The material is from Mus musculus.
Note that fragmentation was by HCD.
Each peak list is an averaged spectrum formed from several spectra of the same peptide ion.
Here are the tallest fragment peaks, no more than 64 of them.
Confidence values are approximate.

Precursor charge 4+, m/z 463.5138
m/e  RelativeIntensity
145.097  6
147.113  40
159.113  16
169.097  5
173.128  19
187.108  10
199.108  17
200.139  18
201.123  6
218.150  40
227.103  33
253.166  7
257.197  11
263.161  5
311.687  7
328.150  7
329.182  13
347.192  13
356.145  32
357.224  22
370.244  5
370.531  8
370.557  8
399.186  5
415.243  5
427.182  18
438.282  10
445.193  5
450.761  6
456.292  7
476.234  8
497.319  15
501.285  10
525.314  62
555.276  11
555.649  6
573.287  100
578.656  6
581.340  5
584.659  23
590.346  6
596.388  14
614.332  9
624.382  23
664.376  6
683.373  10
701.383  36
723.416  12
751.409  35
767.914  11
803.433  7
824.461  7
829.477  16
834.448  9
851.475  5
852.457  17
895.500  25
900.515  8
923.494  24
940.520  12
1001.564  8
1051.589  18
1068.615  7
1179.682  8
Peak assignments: {"147.113": "y1", "218.150": "y2", "347.192": "y3", "476.234": "y4", "573.287": "y5", "701.383": "y6", "829.477": "y7", "415.243": "y7^2", "900.515": "y8", "450.761": "y8^2", "1001.564": "y9", "501.285": "y9^2", "614.332": "y11^2", "555.649": "y15^3", "584.659": "y16^3", "187.108": "b2", "456.292": "b4", "624.382": "b6", "200.139": "y2-H2O", "201.123": "y2-NH3", "329.182": "y3-H2O", "555.276": "y5-H2O", "683.373": "y6-H2O", "767.914": "y14-NH3^2", "824.461": "y15-NH3^2", "169.097": "b2-H2O", "438.282": "b4-H2O", "159.113": "a2", "596.388": "a6", "199.108": "PE-CO internal", "227.103": "PE internal", "257.197": "KK internal", "328.150": "PET internal", "356.145": "PEE internal", "357.224": "SIR internal", "399.186": "APET internal", "427.182": "PEEA internal"}
Ranked matches:
* VSIRPAPETAKKPEEAK [0.99]
Calculated mass: 1850.0262 Da; Matched intensity: 64%; Backbone bonds with an ion: 13 of 16; Organism: Mus musculus